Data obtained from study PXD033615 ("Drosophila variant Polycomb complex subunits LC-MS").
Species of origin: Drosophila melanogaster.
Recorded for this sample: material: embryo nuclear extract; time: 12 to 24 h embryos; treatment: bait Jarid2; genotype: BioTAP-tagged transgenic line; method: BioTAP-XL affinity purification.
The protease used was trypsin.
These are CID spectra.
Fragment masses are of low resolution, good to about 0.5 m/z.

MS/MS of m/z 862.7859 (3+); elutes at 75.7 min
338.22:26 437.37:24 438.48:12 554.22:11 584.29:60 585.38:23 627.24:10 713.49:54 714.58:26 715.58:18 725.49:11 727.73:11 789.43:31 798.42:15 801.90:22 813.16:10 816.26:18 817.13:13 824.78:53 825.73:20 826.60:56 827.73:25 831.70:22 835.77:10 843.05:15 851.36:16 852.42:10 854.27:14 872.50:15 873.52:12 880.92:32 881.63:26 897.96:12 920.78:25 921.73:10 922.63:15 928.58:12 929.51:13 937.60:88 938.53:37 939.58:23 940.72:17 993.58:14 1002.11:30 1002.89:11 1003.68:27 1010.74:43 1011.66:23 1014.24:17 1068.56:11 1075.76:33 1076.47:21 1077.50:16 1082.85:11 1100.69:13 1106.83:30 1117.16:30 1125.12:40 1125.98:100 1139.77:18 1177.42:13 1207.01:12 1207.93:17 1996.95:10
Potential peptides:
  HPVVM(+15.99)LAGVNANDLEALLEFVYR, 99%
Chemical formula: C117H184N30O34S; Precursor mass error: +1.8 ppm; Bond coverage: 11 of 22; Species: Drosophila melanogaster; Neutral mass: 2585.336 Da; Order not shown by the fragments: H1-V9, N10-D13
Peak annotations: [(338.22, "y2"), (437.37, "y3"), (584.29, "y4"), (713.49, "y5"), (826.60, "y6"), (1010.74, "y8"), (1139.77, "y9"), (627.24, "y10++"), (920.78, "b9"), (824.78, "b16++"), (880.92, "b17++"), (937.60, "b18++"), (1002.11, "b19++"), (1075.76, "b20++"), (1125.12, "b21++"), (1207.01, "b22++"), (922.63, "y7-NH3"), (928.58, "b18-H2O++"), (585.38, "y4 13C"), (714.58, "y5 13C"), (827.73, "y6 13C"), (921.73, "b9 13C"), (1011.66, "y8 13C")]